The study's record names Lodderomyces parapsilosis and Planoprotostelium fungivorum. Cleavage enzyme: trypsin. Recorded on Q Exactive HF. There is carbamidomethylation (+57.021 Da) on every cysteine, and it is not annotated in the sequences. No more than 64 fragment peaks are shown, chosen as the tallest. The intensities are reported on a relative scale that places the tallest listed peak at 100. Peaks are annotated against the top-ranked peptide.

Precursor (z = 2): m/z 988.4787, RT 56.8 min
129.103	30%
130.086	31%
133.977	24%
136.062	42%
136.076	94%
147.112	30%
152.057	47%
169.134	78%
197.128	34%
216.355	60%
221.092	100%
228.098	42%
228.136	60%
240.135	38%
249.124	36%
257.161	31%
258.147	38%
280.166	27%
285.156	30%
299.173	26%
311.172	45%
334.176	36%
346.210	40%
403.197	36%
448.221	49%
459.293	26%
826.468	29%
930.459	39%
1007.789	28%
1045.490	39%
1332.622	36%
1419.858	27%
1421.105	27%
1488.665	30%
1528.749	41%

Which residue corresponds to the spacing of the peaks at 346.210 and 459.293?
Difference 113.083, in line with leucine or isoleucine (L/I) (residue mass 113.084).

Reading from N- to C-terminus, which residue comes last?
Lysine (K)

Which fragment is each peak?
y1 147.112, y3 346.210, y4 459.293, y9 930.459, y10 1045.490, y12 1332.622, y14 1528.749, b2 221.092, b3 334.176, b4 448.221, y1-H2O 129.103, y1-NH3 130.086, y2-H2O 257.161, y2-NH3 258.147, internal-PV-CO 169.134, internal-PV 197.128, internal-LN 228.136, internal-GLN 285.156, internal-ANL 299.173, internal-NPV 311.172, Imm-Y 136.076

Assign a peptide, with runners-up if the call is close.
YGLNPVTWDDNGANLAQK [99%]

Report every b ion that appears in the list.
b2, b3 and b4.